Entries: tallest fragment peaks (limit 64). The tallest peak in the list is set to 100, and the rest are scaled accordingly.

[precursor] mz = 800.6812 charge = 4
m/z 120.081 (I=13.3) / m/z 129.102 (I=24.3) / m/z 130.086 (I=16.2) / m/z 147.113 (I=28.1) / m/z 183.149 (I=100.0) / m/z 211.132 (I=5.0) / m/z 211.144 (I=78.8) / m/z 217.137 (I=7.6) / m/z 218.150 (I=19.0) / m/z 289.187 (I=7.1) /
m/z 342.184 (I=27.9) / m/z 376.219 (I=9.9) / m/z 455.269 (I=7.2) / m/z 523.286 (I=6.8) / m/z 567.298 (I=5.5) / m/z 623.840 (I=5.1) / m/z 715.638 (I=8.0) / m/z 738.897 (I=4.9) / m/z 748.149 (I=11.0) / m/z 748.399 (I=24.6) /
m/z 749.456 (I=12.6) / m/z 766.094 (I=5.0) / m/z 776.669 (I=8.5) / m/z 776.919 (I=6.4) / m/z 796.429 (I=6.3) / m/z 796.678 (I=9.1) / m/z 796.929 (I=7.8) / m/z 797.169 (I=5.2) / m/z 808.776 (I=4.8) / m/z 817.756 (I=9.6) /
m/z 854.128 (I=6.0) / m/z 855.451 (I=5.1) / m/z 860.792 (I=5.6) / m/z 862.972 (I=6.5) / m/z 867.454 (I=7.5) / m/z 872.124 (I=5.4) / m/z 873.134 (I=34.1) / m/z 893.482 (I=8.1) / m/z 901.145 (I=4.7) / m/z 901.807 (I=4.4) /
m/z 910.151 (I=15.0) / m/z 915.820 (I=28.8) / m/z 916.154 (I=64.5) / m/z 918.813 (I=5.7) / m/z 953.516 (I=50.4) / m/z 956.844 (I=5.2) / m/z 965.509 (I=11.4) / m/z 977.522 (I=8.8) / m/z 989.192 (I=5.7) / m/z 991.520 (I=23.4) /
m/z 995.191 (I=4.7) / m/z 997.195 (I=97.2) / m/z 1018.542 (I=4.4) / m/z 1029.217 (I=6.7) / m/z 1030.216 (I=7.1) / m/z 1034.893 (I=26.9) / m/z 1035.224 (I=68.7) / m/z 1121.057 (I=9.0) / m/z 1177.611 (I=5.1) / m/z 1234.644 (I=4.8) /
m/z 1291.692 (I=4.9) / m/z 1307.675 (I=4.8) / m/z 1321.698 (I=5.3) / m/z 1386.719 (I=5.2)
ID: PLMLQGHERAITQIKYNREGDLLFSAAK
Conf.: 0.99
Other possibilities: nothing close
Mass error: -0.5 ppm; Protein: Eukaryotic translation initiation factor 3 subunit I (LOC113494477, A0A7E5VK21); Location: 3-30; Protein's organism: Trichoplusia ni; Observed mass: 3198.696 Da; Peptide ends: one end was not made by the enzyme; Order taken from the database: H7-A10, T12-Q13, I14-D21
Interpreted peaks: a2 183.149, y26^3 997.195, b2 211.144, y27^3 iso1 1035.224, y24^3 iso1 916.154, y25^3 953.516, y23^3 873.134, y24^3 915.820, y1 147.113, b3 342.184, y27^3 1034.893, y26^4 iso1 748.399, y1-18 129.102, y2 218.150, y1-17 130.086, Imm-F 120.081, y7 749.456, y26^4 748.149, y4 376.219, b21^3 817.756, precursor-17^4 iso1 796.678, y17^2 977.522, precursor-17^4 iso2 796.929, b4 455.269, y3 289.187, y5 523.286, y15^2 862.972, precursor-17^4 796.429, y22^3 854.128, b10^2 567.298, b11^2 623.840, b22^3 855.451, b27^3 1018.542

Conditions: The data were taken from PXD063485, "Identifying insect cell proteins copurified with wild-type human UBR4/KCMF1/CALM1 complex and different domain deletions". The sample originates from Trichoplusia ni. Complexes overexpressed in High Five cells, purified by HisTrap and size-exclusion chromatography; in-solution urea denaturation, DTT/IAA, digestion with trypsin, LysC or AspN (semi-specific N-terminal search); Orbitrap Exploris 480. Sample details: strain: High Five cells; material: purified recombinant human UBR4/KCMF1/CALM1 complex with copurified insect proteins; extract: HisTrap affinity and size-exclusion purification. The proteins underwent Asp-N digestion. Acquired on Orbitrap Exploris 480 with HCD.